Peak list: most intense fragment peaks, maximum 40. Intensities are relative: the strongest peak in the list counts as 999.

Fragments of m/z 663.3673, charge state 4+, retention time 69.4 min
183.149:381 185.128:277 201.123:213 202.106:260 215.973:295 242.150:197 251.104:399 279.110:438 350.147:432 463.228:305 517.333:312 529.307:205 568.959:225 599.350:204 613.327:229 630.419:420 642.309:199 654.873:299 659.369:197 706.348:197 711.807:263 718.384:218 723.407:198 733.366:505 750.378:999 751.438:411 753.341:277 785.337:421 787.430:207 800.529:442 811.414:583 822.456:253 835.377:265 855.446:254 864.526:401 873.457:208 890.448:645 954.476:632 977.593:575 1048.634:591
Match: unidentified
Measured neutral mass: 2649.440 Da

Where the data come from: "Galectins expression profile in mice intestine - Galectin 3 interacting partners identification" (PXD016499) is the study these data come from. Species of origin: Mus musculus. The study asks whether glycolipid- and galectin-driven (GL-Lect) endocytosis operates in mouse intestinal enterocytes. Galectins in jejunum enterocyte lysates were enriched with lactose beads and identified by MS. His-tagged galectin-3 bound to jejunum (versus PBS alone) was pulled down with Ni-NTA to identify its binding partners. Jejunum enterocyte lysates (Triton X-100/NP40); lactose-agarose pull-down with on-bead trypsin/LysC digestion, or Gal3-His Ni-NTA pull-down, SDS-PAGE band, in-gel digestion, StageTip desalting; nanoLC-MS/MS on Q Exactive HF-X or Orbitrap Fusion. Sample conditions: strain: C57BL/6; material: jejunum enterocytes. Proteins were cut into peptides with trypsin. Dissociation method: HCD.